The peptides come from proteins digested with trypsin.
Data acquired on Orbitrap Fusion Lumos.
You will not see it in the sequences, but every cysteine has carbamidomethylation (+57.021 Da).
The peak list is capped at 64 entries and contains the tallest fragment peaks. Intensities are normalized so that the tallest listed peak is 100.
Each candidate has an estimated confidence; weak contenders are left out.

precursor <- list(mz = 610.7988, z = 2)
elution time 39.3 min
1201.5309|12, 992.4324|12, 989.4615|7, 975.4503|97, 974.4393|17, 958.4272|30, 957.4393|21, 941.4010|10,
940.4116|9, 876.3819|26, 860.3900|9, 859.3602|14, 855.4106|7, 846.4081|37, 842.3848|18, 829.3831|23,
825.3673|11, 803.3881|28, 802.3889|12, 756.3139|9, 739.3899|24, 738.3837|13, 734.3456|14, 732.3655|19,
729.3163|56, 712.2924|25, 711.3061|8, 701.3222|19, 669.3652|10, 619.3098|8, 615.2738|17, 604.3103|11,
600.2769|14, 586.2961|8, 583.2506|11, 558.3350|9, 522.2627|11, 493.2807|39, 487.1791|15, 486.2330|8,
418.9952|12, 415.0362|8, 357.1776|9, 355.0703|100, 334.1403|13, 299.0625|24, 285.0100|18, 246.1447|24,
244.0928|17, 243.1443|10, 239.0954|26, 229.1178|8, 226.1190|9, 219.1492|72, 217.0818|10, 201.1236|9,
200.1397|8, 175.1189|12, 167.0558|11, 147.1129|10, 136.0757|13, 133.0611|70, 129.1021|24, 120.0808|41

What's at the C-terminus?
N, that is, asparagine.

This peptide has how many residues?
10 residues in total.

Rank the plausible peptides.
VFNKDQNEIN
ID confidence: confident, 99%
Other possibilities: none close

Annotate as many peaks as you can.
133.06  y1
246.14  y2
974.44  y8
604.31  b5
732.37  b6
846.41  b7
975.45  b8
229.12  y2-NH3
357.18  y3-H2O
842.38  y7-H2O
586.30  b5-H2O
829.38  b7-NH3
957.44  b8-H2O
958.43  b8-NH3
219.15  a2
486.23  NKDQ internal
487.18  DQNE internal
120.08  imm. F

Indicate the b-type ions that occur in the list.
b5, b6, b7 and b8.

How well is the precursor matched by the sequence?
By calculation the m/z is 610.7989, which means an error of -0.2 ppm.

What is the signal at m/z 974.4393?
m/z 974.4393 represents y8, namely the last 8 residues (NKDQNEIN), charge 1+.

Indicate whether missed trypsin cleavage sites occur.
The enzyme failed to cut after K4, giving a count of 1.